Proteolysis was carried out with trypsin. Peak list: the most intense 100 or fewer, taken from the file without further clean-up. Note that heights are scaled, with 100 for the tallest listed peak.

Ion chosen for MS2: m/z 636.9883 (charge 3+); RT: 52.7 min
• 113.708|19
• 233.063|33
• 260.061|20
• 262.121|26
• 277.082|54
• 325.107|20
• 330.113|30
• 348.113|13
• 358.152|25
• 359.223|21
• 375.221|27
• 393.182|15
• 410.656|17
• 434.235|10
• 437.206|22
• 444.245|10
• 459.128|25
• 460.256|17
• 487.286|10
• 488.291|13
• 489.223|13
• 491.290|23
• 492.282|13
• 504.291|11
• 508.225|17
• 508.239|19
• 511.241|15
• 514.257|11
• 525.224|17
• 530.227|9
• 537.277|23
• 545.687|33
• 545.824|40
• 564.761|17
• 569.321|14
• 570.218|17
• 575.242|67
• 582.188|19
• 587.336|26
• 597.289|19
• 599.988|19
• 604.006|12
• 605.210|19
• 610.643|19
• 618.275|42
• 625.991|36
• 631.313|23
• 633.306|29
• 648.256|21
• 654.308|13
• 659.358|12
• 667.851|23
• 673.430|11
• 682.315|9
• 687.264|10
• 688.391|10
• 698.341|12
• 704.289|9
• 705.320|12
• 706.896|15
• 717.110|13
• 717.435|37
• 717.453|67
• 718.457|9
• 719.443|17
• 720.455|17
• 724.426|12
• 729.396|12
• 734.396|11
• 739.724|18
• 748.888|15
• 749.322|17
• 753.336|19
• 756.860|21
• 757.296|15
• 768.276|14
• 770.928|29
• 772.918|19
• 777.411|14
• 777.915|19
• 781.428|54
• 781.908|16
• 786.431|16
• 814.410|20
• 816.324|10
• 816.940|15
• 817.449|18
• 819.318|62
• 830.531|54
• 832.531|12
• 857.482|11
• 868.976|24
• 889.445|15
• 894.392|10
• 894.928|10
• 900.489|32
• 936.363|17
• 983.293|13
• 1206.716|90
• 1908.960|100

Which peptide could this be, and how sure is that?
* M(+15.99)EANLEDPYILITDKK, confident

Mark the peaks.
b2 (277.082); b3-18 (330.113); b3 (348.113); y6^2 (359.223); int(PYIL) (487.286); y8-18^2 (488.291); y4 (491.290); y9^2 (545.824); b5 (575.242); y5-17 (587.336); precursor-17^3 (631.313); y11-17^2 (659.358); y11^2 (667.851); b6-17 (687.264); b6 (704.289); y6 (717.453); y6 13C (718.457); y13-17^2 (772.918); y13^2 (781.428); y14^2 (816.940); y14^2 13C (817.449); b7 (819.318); y7 (830.531); precursor (1908.960)

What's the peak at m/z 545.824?
That's y9^2 at m/z 545.824, in other words the last 9 residues (PYILITDKK), charge 2+.

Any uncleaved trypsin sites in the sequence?
The sequence shows 1: after K15.

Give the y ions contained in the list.
y4, y6, y7, y9, y11, y13 and y14.